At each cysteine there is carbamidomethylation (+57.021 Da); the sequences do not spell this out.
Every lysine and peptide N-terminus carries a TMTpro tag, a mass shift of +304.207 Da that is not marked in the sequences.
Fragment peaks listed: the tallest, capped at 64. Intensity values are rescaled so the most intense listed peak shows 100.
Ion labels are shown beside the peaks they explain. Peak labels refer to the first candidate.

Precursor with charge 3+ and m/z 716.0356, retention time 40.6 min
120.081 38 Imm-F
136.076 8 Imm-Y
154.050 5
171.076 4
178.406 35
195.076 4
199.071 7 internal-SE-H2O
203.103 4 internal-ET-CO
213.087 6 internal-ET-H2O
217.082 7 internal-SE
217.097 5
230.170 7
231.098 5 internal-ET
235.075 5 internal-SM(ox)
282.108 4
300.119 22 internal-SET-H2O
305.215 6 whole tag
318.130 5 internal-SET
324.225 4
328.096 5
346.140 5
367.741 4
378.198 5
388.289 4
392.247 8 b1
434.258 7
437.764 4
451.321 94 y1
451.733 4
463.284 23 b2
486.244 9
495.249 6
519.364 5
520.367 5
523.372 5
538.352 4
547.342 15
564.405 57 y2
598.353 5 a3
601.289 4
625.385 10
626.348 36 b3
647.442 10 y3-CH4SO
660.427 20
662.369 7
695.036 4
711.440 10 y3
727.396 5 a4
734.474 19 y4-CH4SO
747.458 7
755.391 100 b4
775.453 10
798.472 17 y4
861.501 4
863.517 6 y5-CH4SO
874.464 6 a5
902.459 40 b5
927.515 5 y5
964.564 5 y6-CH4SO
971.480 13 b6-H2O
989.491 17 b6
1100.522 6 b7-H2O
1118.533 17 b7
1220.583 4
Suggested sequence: SAYEFSETESM(ox)LK (almost certain, 99%)
Modified residues: oxidation on M11
Molecular formula: C82[13C]14H150N16[15N]4O32S
Precursor error: +2.5 ppm
Cleavages seen: 12 of 12
Protein match: Leukotriene A-4 hydrolase (LTA4H, P09960)
Species: Homo sapiens
Residues whose order the peaks leave open: none

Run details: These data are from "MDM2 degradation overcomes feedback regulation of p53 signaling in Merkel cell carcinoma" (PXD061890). Species: Homo sapiens. Proteolysis was carried out with trypsin. The spectra come from Orbitrap Fusion Lumos, and fragmentation was by HCD.